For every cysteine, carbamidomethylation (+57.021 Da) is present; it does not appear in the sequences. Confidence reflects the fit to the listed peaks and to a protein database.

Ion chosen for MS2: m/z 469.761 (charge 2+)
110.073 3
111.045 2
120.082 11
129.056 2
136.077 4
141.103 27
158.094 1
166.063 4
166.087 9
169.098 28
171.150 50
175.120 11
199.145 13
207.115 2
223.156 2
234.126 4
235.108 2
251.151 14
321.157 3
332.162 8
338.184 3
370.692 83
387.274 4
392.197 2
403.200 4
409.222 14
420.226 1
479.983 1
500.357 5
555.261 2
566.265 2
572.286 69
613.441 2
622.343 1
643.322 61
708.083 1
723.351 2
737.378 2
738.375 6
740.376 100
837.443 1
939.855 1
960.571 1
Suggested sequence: VVPAYAYR
ID confidence: 99%
Elemental formula: C45H67N11O11; Calculated mass: 937.5022 Da; Protein's organism: Homo sapiens; Precursor neutral mass: 937.507 Da
Peak annotations:
ion	m/z
imm(Y)	136.077
int(PA-CO)	141.103
y1-NH3	158.094
int(PA)	169.098
a2	171.150
y1	175.120
b2	199.145
int(AY-CO)	207.115
int(AY)	235.108
y2-NH3	321.157
int(PAY)	332.162
y2	338.184
y6^2	370.692
y3-NH3	392.197
int(PAYA)	403.200
y3	409.222
y7^2	420.226
y4-NH3	555.261
int(PAYAY)	566.265
y4	572.286
y5	643.322
y6-NH3	723.351
y6	740.376

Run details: The sample under study is from Homo sapiens. Fragmentation mode: HCD.